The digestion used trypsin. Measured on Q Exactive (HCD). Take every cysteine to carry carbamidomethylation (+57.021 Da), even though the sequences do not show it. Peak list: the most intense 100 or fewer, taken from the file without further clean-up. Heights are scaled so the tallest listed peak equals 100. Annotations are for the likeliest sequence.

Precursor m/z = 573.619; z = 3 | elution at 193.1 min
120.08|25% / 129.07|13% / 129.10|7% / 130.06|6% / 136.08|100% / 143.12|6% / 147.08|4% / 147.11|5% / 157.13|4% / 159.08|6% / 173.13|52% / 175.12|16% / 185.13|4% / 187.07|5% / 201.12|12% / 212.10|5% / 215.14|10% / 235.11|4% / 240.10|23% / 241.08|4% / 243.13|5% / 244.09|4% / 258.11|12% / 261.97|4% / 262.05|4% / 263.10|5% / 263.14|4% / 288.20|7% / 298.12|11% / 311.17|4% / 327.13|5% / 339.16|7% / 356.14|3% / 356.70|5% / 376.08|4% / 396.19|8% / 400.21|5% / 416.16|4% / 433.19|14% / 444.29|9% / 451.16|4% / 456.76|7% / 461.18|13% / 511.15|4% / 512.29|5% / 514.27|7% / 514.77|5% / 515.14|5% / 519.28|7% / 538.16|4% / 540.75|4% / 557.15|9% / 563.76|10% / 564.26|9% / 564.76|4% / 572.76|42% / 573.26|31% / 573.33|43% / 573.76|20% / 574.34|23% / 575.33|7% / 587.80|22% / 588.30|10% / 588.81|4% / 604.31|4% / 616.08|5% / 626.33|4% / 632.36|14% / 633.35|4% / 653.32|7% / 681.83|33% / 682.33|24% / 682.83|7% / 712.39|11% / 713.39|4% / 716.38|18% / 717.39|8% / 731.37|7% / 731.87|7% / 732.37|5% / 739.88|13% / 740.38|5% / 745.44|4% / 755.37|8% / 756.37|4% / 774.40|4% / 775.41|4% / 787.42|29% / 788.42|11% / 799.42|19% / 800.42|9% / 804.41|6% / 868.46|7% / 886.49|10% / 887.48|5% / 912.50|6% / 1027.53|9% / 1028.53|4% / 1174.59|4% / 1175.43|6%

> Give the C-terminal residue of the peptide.
Arginine (R).

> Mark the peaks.
y1 175.12
y2 288.20
y4 444.29
y5 575.33
y6 712.39
y6^2 356.70
y7 799.42
y7^2 400.21
y8 912.50
y8^2 456.76
y9 1027.53
y9^2 514.27
y10 1174.59
y10^2 587.80
y11^2 653.32
y12^2 681.83
y13^2 731.37
b2 258.11
b2-H2O 240.10
b2-NH3 241.08
b3-H2O 339.16
b4-H2O 396.19
int GMFD 451.16
imm F 120.08
y9^2 isotope 514.77
y10^2 isotope 588.30
y10^2 2nd isotope 588.81
y12^2 isotope 682.33
y12^2 2nd isotope 682.83
y6 isotope 713.39
y13^2 isotope 731.87
y13^2 2nd isotope 732.37
y7 isotope 800.42
y9 isotope 1028.53

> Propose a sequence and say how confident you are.
EQVGMFDISHMGVLR (prob. 0.90)

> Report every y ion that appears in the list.
y1, y2, y4, y5, y6, y7, y8, y9, y10, y11, y12 and y13.

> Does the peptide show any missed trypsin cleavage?
Zero missed sites.